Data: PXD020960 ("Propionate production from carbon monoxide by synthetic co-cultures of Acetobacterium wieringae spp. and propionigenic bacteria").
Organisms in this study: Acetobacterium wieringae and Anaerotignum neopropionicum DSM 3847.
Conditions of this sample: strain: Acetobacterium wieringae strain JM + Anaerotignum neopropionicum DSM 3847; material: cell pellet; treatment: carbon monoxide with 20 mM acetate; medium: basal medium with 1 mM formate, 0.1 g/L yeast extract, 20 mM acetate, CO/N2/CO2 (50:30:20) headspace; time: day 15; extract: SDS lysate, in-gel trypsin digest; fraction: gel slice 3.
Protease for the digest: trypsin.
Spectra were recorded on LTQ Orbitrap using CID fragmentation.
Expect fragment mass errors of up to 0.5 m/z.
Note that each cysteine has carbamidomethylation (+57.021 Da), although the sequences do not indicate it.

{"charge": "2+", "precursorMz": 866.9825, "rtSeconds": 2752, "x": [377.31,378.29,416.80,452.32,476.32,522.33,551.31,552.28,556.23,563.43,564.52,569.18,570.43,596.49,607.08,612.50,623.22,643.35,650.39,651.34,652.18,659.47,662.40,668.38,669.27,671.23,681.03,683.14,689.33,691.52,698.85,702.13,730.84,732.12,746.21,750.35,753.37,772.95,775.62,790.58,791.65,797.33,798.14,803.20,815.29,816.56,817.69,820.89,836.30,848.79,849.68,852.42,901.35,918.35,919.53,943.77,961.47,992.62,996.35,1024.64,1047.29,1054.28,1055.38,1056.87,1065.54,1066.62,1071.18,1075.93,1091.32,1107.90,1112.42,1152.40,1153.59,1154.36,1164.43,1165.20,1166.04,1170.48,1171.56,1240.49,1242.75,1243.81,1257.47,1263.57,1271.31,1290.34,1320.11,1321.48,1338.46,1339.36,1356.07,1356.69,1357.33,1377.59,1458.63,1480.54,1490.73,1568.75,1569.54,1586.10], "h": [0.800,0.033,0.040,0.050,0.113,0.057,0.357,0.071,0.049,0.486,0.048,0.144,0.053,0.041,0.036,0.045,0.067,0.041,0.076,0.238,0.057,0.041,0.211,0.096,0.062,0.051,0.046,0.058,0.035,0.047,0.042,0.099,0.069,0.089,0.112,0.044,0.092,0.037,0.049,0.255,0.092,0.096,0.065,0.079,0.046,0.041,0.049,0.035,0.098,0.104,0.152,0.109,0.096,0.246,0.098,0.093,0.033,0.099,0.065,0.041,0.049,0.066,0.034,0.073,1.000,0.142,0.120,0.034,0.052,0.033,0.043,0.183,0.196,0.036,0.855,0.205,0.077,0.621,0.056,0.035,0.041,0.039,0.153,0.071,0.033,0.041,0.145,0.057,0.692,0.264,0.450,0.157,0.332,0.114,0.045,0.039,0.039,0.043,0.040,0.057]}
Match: ELLNVVFQQVSVTEK (0.99)
Chemical formula: C78H129N19O25 | Calculated monoisotopic mass: 1731.9407 Da | Explained intensity: 54% | Protein match: Large ribosomal subunit protein bL25 (rplY, A0A5D0WQZ6) | Protein positions: 88-102 | Residues whose order the peaks leave open: E1-L2, T13-K15
Marked peaks: 1065.54 is y9 | 1164.43 is y10 | 377.31 is y3 | 1170.48 is b10 | 563.43 is y5 | 551.31 is b5-18 | 918.35 is y8 | 651.34 is b6-17 | 662.40 is y6 | 1153.59 is b10-17 | 1152.40 is b10-18 | 1356.69 is b12 | 1257.47 is b11 | 569.18 is b5 | 1066.62 is y9 isotope | 1377.59 is y12 | 476.32 is y4 | 746.21 is y13^2 | 919.53 is y8 isotope | 901.35 is y8-17 | 797.33 is b7-18 | 668.38 is b6 | 650.39 is b6-18 | 1263.57 is y11 | 652.18 is b6-17 isotope | 1171.56 is b10 isotope | 564.52 is y5 isotope | 815.29 is b7 | 1568.75 is b14-18 | 1490.73 is y13 | 1240.49 is b11-17 | 378.29 is y3 isotope